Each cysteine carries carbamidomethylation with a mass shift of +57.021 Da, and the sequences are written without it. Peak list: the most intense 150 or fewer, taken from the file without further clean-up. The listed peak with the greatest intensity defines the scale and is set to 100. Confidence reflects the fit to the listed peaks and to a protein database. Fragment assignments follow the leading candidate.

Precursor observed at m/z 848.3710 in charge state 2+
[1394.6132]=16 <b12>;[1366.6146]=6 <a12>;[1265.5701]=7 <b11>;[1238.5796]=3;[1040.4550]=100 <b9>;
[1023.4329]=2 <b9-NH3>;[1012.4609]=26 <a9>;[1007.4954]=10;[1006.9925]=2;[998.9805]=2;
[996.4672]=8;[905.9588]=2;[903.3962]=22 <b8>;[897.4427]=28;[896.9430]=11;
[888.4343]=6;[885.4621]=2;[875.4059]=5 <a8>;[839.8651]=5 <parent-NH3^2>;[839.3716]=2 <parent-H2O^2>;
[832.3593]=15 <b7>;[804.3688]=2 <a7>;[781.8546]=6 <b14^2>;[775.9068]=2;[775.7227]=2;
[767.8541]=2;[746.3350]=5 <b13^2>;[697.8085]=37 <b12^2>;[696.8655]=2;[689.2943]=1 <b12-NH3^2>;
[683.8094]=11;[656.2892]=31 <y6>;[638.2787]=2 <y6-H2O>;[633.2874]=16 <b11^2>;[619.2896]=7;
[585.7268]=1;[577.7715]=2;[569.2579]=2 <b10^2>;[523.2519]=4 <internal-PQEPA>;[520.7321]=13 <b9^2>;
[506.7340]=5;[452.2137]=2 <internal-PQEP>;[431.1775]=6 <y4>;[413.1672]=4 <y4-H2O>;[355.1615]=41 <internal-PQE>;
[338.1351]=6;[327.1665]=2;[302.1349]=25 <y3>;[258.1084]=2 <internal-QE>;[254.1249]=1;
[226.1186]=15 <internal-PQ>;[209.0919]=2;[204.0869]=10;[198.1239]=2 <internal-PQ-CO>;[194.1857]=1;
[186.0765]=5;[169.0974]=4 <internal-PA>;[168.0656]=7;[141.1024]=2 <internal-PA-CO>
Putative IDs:
1) [Gln->pyro-Glu]-QANRYSEAHPQEPAD	firm
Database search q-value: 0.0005; Protein match: Sulfhydryl oxidase 1 (Qsox1, Q8BND5); Taxon: Mus musculus; Neutral mass: 1694.727 Da

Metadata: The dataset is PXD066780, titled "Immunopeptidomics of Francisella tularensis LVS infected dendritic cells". Protease: none. The experiment used Q Exactive as its mass spectrometer.